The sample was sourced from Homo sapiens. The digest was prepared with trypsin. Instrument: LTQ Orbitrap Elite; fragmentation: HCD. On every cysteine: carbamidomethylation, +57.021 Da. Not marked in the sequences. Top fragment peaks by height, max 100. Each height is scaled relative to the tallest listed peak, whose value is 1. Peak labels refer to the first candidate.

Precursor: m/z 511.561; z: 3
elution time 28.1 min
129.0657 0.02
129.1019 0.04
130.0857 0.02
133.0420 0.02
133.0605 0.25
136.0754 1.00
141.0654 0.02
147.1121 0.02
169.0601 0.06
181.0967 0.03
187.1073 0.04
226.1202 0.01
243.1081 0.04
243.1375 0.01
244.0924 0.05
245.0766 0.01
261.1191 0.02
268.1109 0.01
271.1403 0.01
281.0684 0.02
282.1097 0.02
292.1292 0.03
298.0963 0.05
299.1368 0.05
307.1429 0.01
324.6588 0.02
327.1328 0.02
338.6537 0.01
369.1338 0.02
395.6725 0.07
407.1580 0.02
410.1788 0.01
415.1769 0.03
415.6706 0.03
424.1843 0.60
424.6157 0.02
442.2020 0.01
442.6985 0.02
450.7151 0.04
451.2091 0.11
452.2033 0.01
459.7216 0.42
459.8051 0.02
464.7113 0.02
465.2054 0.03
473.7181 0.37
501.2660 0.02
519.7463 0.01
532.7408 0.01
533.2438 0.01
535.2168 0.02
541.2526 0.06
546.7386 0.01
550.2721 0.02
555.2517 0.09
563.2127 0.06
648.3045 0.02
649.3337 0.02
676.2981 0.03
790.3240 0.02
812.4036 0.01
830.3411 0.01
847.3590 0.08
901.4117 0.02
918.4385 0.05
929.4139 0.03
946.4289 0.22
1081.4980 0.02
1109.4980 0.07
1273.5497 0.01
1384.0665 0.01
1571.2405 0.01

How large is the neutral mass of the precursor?
Multiplying (m/z − 1.00728) by 3 gives a neutral mass of 1531.661 Da.

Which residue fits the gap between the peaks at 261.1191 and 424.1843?
Observed 163.0652, residue mass 163.0633, matched to tyrosine (Y).

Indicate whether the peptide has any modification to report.
Modifications to report: none.

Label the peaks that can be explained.
* 129.07 = int(AG)
* 133.04 = a1
* 133.06 = y2
* 136.08 = Y immonium
* 243.11 = y3-18
* 244.09 = y3-17
* 261.12 = y3
* 271.14 = int(NGV)
* 282.11 = b5^2
* 292.13 = int(YQ)
* 298.10 = b2
* 299.14 = int(YY-28)
* 327.13 = int(YY)
* 338.65 = b6^2
* 369.13 = b3
* 395.67 = b7^2
* 407.16 = y4-17
* 415.18 = b8-18^2
* 415.67 = b8-17^2
* 424.18 = y4
* 464.71 = b9-18^2
* 465.21 = b9-17^2
* 473.72 = b9^2
* 535.22 = a5
* 546.74 = b10-17^2
* 555.25 = b10^2
* 563.21 = b5
* 648.30 = a6
* 676.30 = b6
* 830.34 = b8-17
* 847.36 = b8
* 918.44 = a9
* 946.43 = b9
* 1081.50 = a10
* 1109.50 = b10

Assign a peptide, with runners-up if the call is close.
CHAGHLNGVYYQGG [confident, 99%]